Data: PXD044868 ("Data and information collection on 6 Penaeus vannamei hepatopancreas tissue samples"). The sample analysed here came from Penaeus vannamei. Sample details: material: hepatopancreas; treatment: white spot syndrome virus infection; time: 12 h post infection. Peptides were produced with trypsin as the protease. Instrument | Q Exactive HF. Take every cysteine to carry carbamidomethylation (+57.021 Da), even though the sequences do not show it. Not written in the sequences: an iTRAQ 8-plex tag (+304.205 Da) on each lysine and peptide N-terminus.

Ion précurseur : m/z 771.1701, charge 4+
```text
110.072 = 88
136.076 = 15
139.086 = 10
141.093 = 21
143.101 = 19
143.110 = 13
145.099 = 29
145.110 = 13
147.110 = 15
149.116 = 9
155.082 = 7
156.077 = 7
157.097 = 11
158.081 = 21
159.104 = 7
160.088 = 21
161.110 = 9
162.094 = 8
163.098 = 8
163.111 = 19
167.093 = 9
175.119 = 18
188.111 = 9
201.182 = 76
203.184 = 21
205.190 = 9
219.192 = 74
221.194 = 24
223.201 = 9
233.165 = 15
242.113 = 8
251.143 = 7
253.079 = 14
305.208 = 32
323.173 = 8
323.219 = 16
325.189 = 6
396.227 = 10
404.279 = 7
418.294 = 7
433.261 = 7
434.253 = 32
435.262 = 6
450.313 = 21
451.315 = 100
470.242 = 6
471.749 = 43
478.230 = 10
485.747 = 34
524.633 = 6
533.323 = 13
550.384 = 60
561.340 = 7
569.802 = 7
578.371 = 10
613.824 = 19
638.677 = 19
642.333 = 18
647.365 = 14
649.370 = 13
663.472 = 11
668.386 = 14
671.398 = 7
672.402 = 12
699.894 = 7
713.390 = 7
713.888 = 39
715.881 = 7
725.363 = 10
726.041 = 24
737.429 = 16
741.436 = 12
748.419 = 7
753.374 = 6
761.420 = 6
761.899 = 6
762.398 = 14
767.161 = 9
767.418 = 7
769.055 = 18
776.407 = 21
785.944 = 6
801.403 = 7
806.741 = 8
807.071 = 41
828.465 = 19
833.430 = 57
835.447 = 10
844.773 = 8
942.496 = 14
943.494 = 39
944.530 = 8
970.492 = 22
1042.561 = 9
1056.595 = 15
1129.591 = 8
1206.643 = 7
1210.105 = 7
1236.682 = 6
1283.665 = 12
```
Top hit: EVNEGHPAKVEDFDENLVK
ID confidence: 0.99
Chemical formula: C115[13C]21H217N34[15N]3O43
Monoisotopic mass: 3080.6547 Da
Error: -1.1 ppm
Cleavages seen: 15 of 18
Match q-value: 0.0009
From protein: E1 ubiquitin-activating enzyme (C7M84_022108, A0A423U7J2)
Protein positions: 324-342
Protein's organism: Penaeus vannamei
Order not shown by the fragments: P7-A8, V10-E11, F13-D14
Peak annotations:
110.072  H immonium
434.253  b_1
451.315  y_1
485.747  b_6++
533.323  b_2
550.384  y_2
569.802  b_8++
638.677  b_12+++
642.333  y_8++
647.365  b_3
663.472  y_3
726.041  b_14+++
769.055  b_15+++
776.407  b_4
785.944  b_9++
807.071  b_16+++
833.430  b_5
844.773  b_17+++
942.496  a_6
944.530  PAKVED internal
970.492  b_6
1056.595  y_13++
1210.105  b_16++
1283.665  y_8